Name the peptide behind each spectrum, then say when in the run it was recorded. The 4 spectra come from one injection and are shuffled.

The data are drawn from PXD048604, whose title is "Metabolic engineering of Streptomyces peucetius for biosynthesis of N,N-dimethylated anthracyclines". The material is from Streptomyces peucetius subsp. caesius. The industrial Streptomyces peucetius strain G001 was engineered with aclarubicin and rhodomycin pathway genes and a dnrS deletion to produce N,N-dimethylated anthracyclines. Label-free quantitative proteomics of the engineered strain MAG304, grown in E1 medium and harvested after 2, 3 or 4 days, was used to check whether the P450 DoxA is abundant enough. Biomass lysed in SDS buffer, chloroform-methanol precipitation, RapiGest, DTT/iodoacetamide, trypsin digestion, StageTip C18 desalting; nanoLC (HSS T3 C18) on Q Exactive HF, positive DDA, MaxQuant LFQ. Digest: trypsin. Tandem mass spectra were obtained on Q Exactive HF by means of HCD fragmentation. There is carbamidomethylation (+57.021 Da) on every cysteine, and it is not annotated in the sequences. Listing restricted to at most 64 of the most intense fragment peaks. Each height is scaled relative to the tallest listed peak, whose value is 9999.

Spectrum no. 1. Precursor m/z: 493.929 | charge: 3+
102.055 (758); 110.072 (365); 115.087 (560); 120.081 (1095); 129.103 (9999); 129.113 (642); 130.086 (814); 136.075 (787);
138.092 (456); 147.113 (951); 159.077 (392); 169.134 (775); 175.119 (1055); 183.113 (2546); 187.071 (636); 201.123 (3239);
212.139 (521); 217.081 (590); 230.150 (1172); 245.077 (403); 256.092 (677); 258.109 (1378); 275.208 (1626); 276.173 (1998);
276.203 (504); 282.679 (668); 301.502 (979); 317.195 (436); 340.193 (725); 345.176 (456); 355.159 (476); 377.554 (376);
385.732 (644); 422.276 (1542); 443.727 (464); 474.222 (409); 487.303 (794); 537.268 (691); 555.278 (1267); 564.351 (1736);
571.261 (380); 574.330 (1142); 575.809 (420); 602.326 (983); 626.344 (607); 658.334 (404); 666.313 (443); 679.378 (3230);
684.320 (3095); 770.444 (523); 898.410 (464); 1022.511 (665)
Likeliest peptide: EVTKDEVN[+0.9840]AAFKK
Confidence in the match: 99%
Fragment annotation: {"147.113": "y1+", "275.208": "y2+", "422.276": "y3+", "564.351": "y5+", "282.679": "y5++", "679.378": "y6+", "340.193": "y6++", "1022.511": "y9+", "575.809": "y10++", "129.103": "y1-H2O+", "130.086": "y1-NH3+", "555.278": "b5-H2O+", "684.320": "b6-H2O+", "898.410": "b8-H2O+", "658.334": "b12-H2O++", "102.055": "a1+", "201.123": "a2+", "159.077": "internal-N[+0.9840]A-CO", "187.071": "internal-N[+0.9840]A", "212.139": "internal-TK-H2O", "217.081": "internal-DE-CO", "230.150": "internal-TK", "245.077": "internal-DE", "258.109": "internal-N[+0.9840]AA", "276.173": "internal-FK", "345.176": "internal-TKD", "474.222": "internal-TKDE", "120.081": "imm. F"}
Elution time: 28.0 minutes

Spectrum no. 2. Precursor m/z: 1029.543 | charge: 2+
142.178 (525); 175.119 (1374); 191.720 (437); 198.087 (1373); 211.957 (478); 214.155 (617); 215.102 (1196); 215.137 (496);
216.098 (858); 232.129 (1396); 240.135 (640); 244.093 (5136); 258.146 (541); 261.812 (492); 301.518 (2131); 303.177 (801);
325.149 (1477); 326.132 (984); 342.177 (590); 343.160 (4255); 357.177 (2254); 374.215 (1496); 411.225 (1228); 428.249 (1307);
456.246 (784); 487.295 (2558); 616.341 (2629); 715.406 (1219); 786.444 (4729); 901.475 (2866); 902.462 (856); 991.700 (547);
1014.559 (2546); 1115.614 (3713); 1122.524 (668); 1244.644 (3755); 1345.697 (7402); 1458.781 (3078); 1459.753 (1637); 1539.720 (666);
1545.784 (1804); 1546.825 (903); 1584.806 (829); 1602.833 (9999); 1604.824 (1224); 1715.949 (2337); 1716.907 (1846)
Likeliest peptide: VN[+0.9840]QIGSLTETLDAVELAQR
Confidence in the match: 95%
Fragment annotation: {"175.119": "y1+", "303.177": "y2+", "374.215": "y3+", "487.295": "y4+", "616.341": "y5+", "715.406": "y6+", "786.444": "y7+", "901.475": "y8+", "1014.559": "y9+", "1115.614": "y10+", "1244.644": "y11+", "1345.697": "y12+", "1458.781": "y13+", "1602.833": "y15+", "215.102": "b2+", "343.160": "b3+", "456.246": "b4+", "1584.806": "y15-H2O+", "325.149": "b3-H2O+", "326.132": "b3-NH3+", "428.249": "a4+", "216.098": "internal-N[+0.9840]Q-CO", "240.135": "internal-IGS-H2O", "244.093": "internal-N[+0.9840]Q", "258.146": "internal-IGS", "357.177": "internal-N[+0.9840]QI"}
Elution time: 63.1 minutes

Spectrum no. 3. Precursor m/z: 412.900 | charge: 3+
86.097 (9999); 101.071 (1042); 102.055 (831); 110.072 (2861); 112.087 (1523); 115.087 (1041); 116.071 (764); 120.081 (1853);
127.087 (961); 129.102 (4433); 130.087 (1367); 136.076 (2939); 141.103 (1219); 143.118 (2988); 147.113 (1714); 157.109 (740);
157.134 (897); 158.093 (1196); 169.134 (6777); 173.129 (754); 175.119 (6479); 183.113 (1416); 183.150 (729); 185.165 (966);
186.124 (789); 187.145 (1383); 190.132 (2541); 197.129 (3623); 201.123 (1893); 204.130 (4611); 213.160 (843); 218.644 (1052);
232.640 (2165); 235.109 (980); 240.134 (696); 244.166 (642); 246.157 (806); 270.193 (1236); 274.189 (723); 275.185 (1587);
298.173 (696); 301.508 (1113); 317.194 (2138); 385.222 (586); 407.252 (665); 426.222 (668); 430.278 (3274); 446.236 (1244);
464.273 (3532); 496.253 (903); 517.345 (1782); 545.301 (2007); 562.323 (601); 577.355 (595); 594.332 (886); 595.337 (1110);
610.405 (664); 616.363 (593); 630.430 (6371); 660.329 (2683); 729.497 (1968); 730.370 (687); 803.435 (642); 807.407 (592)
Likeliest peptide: RLHGLN[+0.9840]DIAAR
Confidence in the match: 99%
Fragment annotation: {"175.119": "y1+", "246.157": "y2+", "317.194": "y3+", "430.278": "y4+", "545.301": "y5+", "660.329": "y6+", "270.193": "b2+", "407.252": "b3+", "204.130": "b3++", "464.273": "b4+", "232.640": "b4++", "577.355": "b5+", "807.407": "b7+", "157.109": "y1-H2O+", "158.093": "y1-NH3+", "127.087": "b2-NH3++", "86.097": "imm. L/I", "110.072": "imm. H", "112.087": "imm. R-NH3"}
Elution time: 26.8 minutes

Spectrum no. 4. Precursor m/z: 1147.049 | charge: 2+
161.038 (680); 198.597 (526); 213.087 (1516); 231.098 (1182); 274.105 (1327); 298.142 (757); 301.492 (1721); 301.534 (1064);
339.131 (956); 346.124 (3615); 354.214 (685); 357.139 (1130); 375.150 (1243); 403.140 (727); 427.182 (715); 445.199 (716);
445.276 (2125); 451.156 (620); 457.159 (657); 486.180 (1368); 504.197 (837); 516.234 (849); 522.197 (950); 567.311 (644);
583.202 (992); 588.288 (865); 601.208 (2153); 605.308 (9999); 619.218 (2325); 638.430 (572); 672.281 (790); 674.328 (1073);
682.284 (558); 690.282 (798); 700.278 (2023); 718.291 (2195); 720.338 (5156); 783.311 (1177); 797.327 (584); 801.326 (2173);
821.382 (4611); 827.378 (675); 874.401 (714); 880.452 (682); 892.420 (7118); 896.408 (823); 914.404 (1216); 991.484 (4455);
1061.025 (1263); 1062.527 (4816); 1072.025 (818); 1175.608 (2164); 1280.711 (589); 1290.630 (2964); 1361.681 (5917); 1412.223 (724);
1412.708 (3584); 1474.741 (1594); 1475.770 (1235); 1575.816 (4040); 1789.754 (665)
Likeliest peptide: SGETEDVTIADLAVATN[+0.9840]CGQIK
Confidence in the match: 99%
Fragment annotation: {"445.276": "y4+", "605.308": "y5+", "720.338": "y6+", "821.382": "y7+", "892.420": "y8+", "991.484": "y9+", "1062.527": "y10+", "1175.608": "y11+", "1290.630": "y12+", "1361.681": "y13+", "1474.741": "y14+", "1575.816": "y15+", "274.105": "b3+", "375.150": "b4+", "504.197": "b5+", "619.218": "b6+", "718.291": "b7+", "588.288": "y5-NH3+", "874.401": "y8-H2O+", "357.139": "b4-H2O+", "486.180": "b5-H2O+", "601.208": "b6-H2O+", "700.278": "b7-H2O+", "801.326": "b8-H2O+", "914.404": "b9-H2O+", "213.087": "internal-ET-H2O", "231.098": "internal-ET", "346.124": "internal-TED"}
Elution time: 52.1 minutes